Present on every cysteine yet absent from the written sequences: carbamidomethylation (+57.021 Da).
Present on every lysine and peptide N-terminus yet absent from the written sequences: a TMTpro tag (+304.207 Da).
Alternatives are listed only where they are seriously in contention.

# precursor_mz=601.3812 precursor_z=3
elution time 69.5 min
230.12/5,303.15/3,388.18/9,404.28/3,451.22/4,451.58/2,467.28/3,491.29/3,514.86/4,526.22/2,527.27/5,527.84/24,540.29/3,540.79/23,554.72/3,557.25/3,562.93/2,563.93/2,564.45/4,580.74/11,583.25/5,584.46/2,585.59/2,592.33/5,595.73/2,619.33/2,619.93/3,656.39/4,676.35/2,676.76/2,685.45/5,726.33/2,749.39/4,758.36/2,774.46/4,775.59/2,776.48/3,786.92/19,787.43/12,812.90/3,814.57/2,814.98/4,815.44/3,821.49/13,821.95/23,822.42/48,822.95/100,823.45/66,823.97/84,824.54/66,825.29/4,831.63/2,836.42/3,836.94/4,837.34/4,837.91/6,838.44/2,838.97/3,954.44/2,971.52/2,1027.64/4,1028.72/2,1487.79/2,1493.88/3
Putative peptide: WQRPVGPLLK - very likely
Elemental formula: C73[13C]14H142N18[15N]4O18 | Calculated monoisotopic mass: 1801.1224 Da | Precursor mass error: -0.3 ppm | Cleavages seen: 7 of 9 | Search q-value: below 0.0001 | Source protein: TNT domain-containing protein (KY5_7796, A0A291QMU7) | Protein positions: 68-77 | Organism: Streptomyces formicae | Neutral mass: 1801.122 Da | Residues whose order the peaks leave open: P4-V5, P7-L8
Fragment ions: b(3)(2+) or y(4)(2+) = 388.18, y(8)(2+) = 592.33, y(7) = 1027.64, y(1) = 451.22, y(2) = 564.45, y(9)(2+) = 656.39, y(4) = 774.46, b(1) = 491.29, b(8)(2+) = 619.93, b(3)-NH3 = 758.36, y(5) = 831.63, b(9)(2+) = 676.35, b(2) = 619.33, b(5) = 971.52

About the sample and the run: The origin of the sample is Streptomyces formicae. Experimental condition: material: whole-cell biomass; medium: SFM agar; time: 5 days growth. Cleavage enzyme: trypsin. The fragmentation method was CID, and the measurements were made on Orbitrap Eclipse. The fragment scans are low resolution (about ±0.5 m/z).